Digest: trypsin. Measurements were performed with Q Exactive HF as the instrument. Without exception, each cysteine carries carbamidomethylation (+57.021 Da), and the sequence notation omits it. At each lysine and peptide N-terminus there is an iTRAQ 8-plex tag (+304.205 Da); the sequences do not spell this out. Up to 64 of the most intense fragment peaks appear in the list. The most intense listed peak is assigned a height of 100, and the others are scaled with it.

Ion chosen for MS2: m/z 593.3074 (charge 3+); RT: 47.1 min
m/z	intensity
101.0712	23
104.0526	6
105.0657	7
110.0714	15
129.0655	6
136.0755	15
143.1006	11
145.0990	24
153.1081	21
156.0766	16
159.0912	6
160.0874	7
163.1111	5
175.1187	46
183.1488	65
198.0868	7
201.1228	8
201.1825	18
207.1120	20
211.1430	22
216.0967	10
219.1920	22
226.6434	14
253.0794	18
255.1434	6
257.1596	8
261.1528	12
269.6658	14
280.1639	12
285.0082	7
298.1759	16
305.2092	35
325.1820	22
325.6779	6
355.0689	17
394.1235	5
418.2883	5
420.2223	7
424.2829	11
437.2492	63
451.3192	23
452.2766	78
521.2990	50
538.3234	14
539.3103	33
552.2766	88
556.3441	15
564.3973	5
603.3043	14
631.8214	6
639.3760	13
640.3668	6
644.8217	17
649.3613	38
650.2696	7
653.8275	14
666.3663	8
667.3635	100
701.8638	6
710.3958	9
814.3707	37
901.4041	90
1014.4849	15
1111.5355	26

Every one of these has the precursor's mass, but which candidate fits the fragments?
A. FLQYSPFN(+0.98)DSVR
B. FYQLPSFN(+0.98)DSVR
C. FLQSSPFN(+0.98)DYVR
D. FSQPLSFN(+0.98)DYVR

Answer D: FSQPLSFN(+0.98)DYVR.

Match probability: 99%
Peak labels:
mz,ion
175.12,y1
437.25,y3
552.28,y4
814.37,y6
901.40,y7
1014.48,y8
1111.54,y9
452.28,b1
539.31,b2
667.36,b3
257.16,y2-NH3
420.22,y3-NH3
650.27,y5-NH3
521.30,b2-H2O
649.36,b3-H2O
424.28,a1
639.38,a3
183.15,int. PL-CO
198.09,int. SQ-H2O
201.12,int. LS
211.14,int. PL
216.10,int. SQ
280.16,int. PLS-H2O
298.18,int. PLS
394.12,int. N(+0.98)DY
101.07,Imm-Q
136.08,Imm-Y
305.21,intact tag